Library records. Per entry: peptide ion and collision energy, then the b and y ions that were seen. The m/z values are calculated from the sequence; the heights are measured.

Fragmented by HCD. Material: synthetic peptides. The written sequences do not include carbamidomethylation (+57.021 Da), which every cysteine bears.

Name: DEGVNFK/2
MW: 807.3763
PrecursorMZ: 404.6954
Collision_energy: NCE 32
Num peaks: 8
147.113 30 y1
245.077 27 b2
294.181 46 y2
302.098 8 b3
408.224 47 y3
507.293 11 y4
564.314 100 y5
693.357 15 y6

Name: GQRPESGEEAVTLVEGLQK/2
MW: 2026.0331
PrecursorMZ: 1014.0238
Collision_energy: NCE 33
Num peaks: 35
147.113 21 y1
186.087 8 b2
275.171 54 y2
342.188 39 b3
388.255 26 y3
445.277 100 y4
485.715 9 b9(2+)
521.233 39 b10(2+)
568.284 23 b5
570.768 26 b11(2+)
574.320 76 y5
621.291 67 b12(2+)
655.316 10 b6
673.388 40 y6
677.833 25 b13(2+)
727.368 20 b14(2+)
786.472 21 y7
791.889 9 b15(2+)
820.400 17 b16(2+)
841.380 21 b8
887.520 38 y8
970.422 30 b9
986.588 4 y9
1041.460 36 b10
1057.625 9 y10
1140.528 55 b11
1186.668 4 y11
1241.576 38 b12
1354.660 41 b13
1453.728 43 b14
1459.764 4 y14
1582.771 32 b15
1639.792 11 b16
1685.859 4 y16
1752.876 13 b17

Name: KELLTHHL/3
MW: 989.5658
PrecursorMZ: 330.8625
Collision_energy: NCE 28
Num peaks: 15
132.102 44 y1
203.614 7 y3(2+)
254.137 8 y4(2+)
258.145 10 b2
269.161 100 y2
310.679 7 y5(2+)
367.221 5 y6(2+)
371.229 42 b3
406.220 36 y3
431.743 2 y7(2+)
484.313 7 b4
507.267 36 y4
620.352 20 y5
722.420 6 b6
733.436 2 y6

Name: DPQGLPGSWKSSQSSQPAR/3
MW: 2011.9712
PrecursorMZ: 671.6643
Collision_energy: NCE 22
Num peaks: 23
175.119 1 y1
213.087 3 b2
341.146 4 b3
343.209 3 y3
398.167 11 b4
511.251 33 b5
558.299 1 y5
608.304 1 b6
620.801 1 b12(2+)
631.318 1 y11(2+)
645.331 3 y6
665.325 3 b7
703.345 3 y13(2+)
751.871 100 y14(2+)
752.357 75 b8
773.390 2 y7
808.413 7 y15(2+)
835.892 1 b16(2+)
836.924 29 y16(2+)
860.422 1 y8
900.953 16 y17(2+)
938.437 1 b9
947.454 3 y9

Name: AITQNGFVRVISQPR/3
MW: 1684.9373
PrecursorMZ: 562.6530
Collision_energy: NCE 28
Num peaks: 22
175.119 6 y1
185.128 20 b2
272.172 1 y2
286.176 4 b3
400.230 1 y3
414.235 1 b4
477.796 2 y8(2+)
487.262 4 y4
494.272 1 b9(2+)
528.278 2 b5
543.806 1 b10(2+)
579.841 13 y10(2+)
585.299 1 b6
600.346 1 y5
600.348 1 b11(2+)
636.862 34 y11(2+)
699.415 1 y6
700.891 22 y12(2+)
732.367 1 b7
751.415 100 y13(2+)
756.420 1 b14(2+)
807.957 1 y14(2+)

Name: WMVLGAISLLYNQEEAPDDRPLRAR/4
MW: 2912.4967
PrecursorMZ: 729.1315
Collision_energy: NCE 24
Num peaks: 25
318.127 35 b2
384.751 6 y6(2+)
417.195 21 b3
442.265 6 y7(2+)
530.280 5 b4
548.305 5 y9(2+)
556.280 4 y14(3+)
583.823 4 y10(2+)
610.634 9 y15(3+)
648.344 6 y11(2+)
712.866 9 y12(2+)
715.035 14 y18(3+)
752.729 10 y19(3+)
776.408 7 y20(3+)
776.895 4 y13(2+)
795.415 59 y21(3+)
833.110 56 y22(3+)
833.916 9 y14(2+)
858.454 4 b8
866.133 100 y23(3+)
909.813 20 y24(3+)
915.448 21 y15(2+)
971.538 7 b9
971.990 10 y16(2+)
1072.048 7 y18(2+)

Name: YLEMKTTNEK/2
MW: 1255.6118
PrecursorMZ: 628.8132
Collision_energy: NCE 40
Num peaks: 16
147.113 46 y1
276.155 23 y2
277.155 98 b2
360.698 7 y6(2+)
390.198 46 y3
406.197 28 b3
426.218 6 y7(2+)
491.239 56 b8(2+)
491.246 56 y4
547.282 6 y9(2+)
592.294 100 y5
720.389 64 y6
851.429 52 y7
980.472 46 y8
981.471 10 b8
1093.556 7 y9